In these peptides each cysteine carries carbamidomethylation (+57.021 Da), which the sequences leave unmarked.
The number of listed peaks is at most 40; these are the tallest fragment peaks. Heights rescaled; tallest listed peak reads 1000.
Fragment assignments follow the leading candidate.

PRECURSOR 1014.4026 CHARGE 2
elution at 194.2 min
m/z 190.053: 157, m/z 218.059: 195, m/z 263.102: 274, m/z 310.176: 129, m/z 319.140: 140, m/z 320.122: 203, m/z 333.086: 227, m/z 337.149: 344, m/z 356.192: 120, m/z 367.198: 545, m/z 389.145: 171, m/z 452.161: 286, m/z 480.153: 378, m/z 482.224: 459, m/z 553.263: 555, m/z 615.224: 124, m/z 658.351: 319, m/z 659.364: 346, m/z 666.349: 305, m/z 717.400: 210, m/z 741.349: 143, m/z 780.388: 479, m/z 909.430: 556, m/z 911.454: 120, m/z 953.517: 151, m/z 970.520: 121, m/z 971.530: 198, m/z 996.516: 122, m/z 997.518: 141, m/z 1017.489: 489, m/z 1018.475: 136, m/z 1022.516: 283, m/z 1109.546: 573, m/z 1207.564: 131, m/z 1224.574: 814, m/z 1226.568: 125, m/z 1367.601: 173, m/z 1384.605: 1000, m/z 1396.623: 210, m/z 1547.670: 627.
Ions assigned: 310.176 y2; 367.198 y3; 482.224 y4; 553.263 y5; 666.349 y6; 780.388 y7; 909.430 y8; 1022.516 y9; 1109.546 y10; 1224.574 y11; 1384.605 y12; 1547.670 y13; 263.102 b2; 320.122 b3; 480.153 b4; 452.161 a4; 218.059 internal GC; 333.086 internal DGC
Ranked matches:
#1 FDGCYCDSLENLADGYK as its M+1 isotope (highly likely, 90%)
Monoisotopic mass: 2025.8084 Da
Bond coverage: 14 of 16
Protein: Alpha-galactosidase A (GLA, P06280)
Measured neutral mass: 2026.791 Da (M+1 peak)
Order not fixed by the main ion series: F1-D2, Y16-K17

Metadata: Organism(s): Homo sapiens. Conditions of this sample: material: cell lysate tryptic digest; method: 1D RP UHPLC-MS/MS, 360 min gradient. Enzyme: trypsin. Fragmentation was done with HCD.